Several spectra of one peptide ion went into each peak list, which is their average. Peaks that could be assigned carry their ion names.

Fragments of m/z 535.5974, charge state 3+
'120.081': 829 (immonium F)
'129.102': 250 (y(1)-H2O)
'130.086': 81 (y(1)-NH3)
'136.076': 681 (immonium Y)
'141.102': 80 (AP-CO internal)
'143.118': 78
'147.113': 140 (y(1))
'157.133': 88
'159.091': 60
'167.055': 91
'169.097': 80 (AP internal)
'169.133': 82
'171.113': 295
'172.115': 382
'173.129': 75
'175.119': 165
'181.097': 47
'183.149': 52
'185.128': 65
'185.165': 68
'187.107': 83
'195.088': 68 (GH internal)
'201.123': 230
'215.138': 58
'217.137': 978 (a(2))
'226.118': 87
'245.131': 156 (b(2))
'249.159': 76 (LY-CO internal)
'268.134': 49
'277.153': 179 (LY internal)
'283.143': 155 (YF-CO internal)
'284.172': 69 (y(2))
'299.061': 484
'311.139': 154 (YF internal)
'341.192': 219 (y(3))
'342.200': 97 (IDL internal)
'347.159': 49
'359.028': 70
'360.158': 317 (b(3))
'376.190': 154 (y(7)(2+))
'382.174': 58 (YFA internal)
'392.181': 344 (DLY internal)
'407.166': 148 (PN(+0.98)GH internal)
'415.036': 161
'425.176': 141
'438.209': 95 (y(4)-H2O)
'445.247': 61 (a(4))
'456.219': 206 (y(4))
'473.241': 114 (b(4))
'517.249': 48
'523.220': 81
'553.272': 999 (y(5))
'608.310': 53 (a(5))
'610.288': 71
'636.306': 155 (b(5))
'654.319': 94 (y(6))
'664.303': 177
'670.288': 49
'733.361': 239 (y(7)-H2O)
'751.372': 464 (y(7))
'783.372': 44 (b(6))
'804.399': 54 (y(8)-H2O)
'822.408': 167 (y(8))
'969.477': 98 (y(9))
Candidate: MIDLYFAPTPN(+0.98)GHK
Estimated confidence: 0.99
Chemical formula: C74H109N17O21S; Theoretical neutral mass: 1603.7705 Da; Protein match: Disulfide-bond oxidoreductase YfcG (yfcG, P77526); Residues whose order the peaks leave open: M1-I2

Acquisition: Sample species: Escherichia coli. For these spectra the fragmentation method was HCD.